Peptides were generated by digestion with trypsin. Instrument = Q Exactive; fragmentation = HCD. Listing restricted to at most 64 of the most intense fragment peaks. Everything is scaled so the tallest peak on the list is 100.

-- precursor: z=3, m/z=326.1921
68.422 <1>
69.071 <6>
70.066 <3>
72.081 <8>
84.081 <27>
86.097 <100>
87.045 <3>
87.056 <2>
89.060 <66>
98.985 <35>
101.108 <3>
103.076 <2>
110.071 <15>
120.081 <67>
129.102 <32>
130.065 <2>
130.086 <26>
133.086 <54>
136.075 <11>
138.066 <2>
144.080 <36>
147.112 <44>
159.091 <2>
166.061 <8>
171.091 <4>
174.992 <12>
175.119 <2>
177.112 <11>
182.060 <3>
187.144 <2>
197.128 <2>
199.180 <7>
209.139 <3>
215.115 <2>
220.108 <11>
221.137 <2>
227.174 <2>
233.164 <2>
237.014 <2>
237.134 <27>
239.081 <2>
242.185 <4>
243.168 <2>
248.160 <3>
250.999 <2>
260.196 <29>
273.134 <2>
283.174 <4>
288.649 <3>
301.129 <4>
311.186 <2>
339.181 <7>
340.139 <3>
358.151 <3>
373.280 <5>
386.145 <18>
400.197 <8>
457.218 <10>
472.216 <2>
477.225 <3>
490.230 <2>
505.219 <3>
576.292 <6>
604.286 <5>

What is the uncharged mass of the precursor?
From (m/z − 1.00728) × 3 we get 975.554 Da.

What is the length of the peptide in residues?
A total of 8 residues.

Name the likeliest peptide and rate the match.
1) VHYGFILK (0.99)

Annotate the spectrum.
72.081: imm V; 84.081: imm K-NH3; 86.097: imm L/I; 101.108: imm K; 110.071: imm H; 120.081: imm F; 129.102: y1-H2O; 130.086: y1-NH3; 136.075: imm Y; 147.112: y1; 187.144: y3++; 199.180: internal IL-CO; 209.139: a2; 220.108: b4-H2O++; 227.174: internal IL; 237.134: b2; 242.185: y2-H2O; 243.168: y2-NH3; 260.196: y2; 273.134: internal HY-CO; 301.129: internal HY; 358.151: internal HYG; 373.280: y3; 400.197: b3; 457.218: b4; 505.219: internal HYGF; 576.292: a5; 604.286: b5

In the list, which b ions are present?
b2, b3, b4 and b5.

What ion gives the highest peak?
At m/z 86.097: imm L/I, corresponding to the immonium ion of leucine or isoleucine.